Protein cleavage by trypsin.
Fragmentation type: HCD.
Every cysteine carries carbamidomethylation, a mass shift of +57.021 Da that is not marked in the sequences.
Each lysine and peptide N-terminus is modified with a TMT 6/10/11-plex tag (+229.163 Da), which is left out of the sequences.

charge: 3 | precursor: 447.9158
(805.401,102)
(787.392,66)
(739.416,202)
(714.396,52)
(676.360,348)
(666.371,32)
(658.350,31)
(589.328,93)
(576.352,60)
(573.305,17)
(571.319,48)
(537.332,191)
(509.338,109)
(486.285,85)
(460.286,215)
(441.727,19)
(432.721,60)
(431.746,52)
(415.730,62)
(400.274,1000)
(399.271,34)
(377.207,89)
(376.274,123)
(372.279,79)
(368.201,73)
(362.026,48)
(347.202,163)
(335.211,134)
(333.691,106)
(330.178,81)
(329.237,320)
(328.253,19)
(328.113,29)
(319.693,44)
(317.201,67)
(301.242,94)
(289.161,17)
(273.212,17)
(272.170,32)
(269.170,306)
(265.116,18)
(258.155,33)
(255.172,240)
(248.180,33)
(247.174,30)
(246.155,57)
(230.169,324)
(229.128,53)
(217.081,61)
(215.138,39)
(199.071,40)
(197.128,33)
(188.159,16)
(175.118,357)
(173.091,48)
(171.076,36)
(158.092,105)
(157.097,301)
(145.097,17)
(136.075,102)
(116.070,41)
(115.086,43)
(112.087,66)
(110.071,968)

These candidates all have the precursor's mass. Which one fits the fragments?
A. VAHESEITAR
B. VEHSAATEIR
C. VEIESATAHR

Choose A, VAHESEITAR.

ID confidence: 99%
Assigned peaks: 175.118 y1 | 246.155 y2 | 347.202 y3 | 460.286 y4 | 589.328 y5 | 676.360 y6 | 805.401 y7 | 329.237 b1 | 400.274 b2 | 537.332 b3 | 269.170 b3^2 | 666.371 b4 | 333.691 b4^2 | 377.207 b5^2 | 441.727 b6^2 | 158.092 y1-17 | 229.128 y2-17 | 330.178 y3-17 | 571.319 y5-18 | 658.350 y6-18 | 787.392 y7-18 | 368.201 b5-18^2 | 432.721 b6-18^2 | 301.242 a1 | 372.279 a2 | 509.338 a3 | 145.097 TA-28 internal | 173.091 TA internal | 197.128 IT-18 internal | 199.071 ES-18 internal | 215.138 IT internal | 217.081 ES internal | 110.071 imm(H) | 112.087 imm(R-17) | 230.169 whole tag